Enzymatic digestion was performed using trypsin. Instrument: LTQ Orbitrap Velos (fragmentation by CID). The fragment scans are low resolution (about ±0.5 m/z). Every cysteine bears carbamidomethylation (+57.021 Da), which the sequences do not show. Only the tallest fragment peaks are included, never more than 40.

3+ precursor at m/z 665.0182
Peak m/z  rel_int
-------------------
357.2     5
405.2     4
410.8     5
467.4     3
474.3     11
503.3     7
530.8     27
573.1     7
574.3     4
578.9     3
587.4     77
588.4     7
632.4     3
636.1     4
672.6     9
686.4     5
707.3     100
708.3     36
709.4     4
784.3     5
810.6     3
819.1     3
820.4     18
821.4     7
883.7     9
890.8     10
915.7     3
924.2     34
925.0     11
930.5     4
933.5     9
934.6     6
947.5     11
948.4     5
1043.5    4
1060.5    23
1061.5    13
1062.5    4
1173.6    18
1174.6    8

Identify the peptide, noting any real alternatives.
1) NLENGQQYIILGFEQVK: 99%

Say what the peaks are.
410.8 (y7++); 467.4 (y8++); 474.3 (b8++); 503.3 (y4+); 530.8 (b9++); 587.4 (b10++); 672.6 (b12++); 707.3 (y6+); 708.3 (y6+ isotope); 784.3 (b7+); 819.1 (y14++); 820.4 (y7+); 821.4 (y7+ isotope); 883.7 (y15++); 924.2 (b16++); 933.5 (y8+); 934.6 (y8+ isotope); 947.5 (b8+); 948.4 (b8+ isotope); 1043.5 (b9-NH3+); 1060.5 (b9+); 1061.5 (b9+ isotope); 1173.6 (b10+); 1174.6 (b10+ isotope)

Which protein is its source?
DUF1410 domain-containing protein (mhp446, Q600K9, Mesomycoplasma hyopneumoniae), residues 1060 to 1076.